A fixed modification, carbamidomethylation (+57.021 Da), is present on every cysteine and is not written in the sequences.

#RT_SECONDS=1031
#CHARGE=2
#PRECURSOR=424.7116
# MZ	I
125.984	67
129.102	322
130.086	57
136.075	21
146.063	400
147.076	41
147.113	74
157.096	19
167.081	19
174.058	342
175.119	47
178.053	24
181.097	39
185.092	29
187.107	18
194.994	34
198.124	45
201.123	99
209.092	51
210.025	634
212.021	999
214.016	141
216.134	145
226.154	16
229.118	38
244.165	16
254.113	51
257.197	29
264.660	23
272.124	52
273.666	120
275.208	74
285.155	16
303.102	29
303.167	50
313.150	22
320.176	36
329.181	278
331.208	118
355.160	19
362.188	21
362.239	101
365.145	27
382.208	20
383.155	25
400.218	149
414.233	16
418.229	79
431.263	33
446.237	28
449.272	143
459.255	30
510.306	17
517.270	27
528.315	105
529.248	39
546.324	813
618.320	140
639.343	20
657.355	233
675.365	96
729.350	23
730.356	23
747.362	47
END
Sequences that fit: {"[Acetyl]-MEPSSKK": "99%"}
Mods: acetylation on the N-terminus
Mass error: -2.7 ppm
Explained intensity: 55%
Backbone bonds with an ion: 6 of 6
Source protein: Solute carrier family 2, facilitated glucose transporter member 1 (SLC2A1, P11166)
Protein positions: 1-7
Taxon: Homo sapiens
Precursor neutral mass: 847.409 Da
Interpreted peaks:
* 129.102 = y1-H2O
* 130.086 = y1-NH3
* 146.063 = a1
* 147.113 = y1
* 157.096 = internal-PS-CO
* 167.081 = internal-PS-H2O
* 174.058 = b1
* 185.092 = internal-PS
* 216.134 = y4-H2O++
* 254.113 = internal-PSS-H2O
* 257.197 = y2-H2O
* 264.660 = y5-H2O++
* 272.124 = internal-PSS
* 273.666 = y5++
* 275.208 = y2
* 285.155 = internal-SSK-H2O
* 303.102 = b2
* 303.167 = internal-SSK
* 329.181 = y6-H2O++
* 362.239 = y3
* 400.218 = internal-PSSK
* 431.263 = y4-H2O
* 449.272 = y4
* 528.315 = y5-H2O
* 546.324 = y5
* 657.355 = y6-H2O
* 675.365 = y6

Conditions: The sample under study is from Homo sapiens. Sample conditions: material: lens fiber cells; extract: urea-insoluble fraction. The protease here was trypsin. Tandem mass spectra were obtained on Q Exactive by means of HCD fragmentation.